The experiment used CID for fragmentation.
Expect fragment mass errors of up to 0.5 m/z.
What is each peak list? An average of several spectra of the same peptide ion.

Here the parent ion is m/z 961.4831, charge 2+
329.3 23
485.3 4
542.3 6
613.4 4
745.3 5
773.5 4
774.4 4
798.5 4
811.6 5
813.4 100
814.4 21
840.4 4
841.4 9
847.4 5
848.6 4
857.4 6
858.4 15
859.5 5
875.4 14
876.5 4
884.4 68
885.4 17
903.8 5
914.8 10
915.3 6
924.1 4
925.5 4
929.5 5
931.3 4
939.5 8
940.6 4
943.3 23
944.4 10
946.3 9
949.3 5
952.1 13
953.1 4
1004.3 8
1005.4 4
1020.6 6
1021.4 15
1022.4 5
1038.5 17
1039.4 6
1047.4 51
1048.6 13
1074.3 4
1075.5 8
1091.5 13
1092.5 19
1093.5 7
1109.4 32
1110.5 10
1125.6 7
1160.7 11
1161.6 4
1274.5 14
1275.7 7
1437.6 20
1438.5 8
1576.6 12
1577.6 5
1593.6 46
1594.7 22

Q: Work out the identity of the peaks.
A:
- y3 +PGR, 329.3
- y6 +GGV, 542.3
- y7 +A, 613.4
- y9 +PC, 813.4
- y10 +A, 884.4
- y11 +Y, 1047.4
- y12 +L, 1160.7
- y13 +N, 1274.5
- b8, 875.4
- b9 +Y, 1038.5
- b10 +A, 1109.4
- b16, 1593.6
- b7-NH3, 745.3
- b8-H2O, 857.4
- b8-NH3, 858.4
- b9-H2O, 1020.6
- b9-NH3, 1021.4
- b10-H2O, 1091.5
- b10-NH3, 1092.5
- b16-NH3, 1576.6
- a8, 847.4
- y14 or b14, 1437.6
- y9 isotope, 814.4
- b8-NH3 isotope, 859.5
- b8 isotope, 876.5
- y10 isotope, 885.4
- b9-NH3 isotope, 1022.4
- b9 isotope, 1039.4
- y11 isotope, 1048.6
- b10-NH3 isotope, 1093.5
- b10 isotope, 1110.5
- y12 isotope, 1161.6
- y13 isotope, 1275.7
- b16-NH3 isotope, 1577.6
- b16 isotope, 1594.7

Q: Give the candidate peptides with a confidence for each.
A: SGLNIYNLYAPCAGGVPGR
Estimated probability: 0.99

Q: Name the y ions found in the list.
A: y3, y6, y7, y9, y10, y11, y12 and y13.

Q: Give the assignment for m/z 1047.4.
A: The peak at m/z 1047.4 belongs to y11, i.e. the last 11 residues (YAPCAGGVPGR), charge 1+.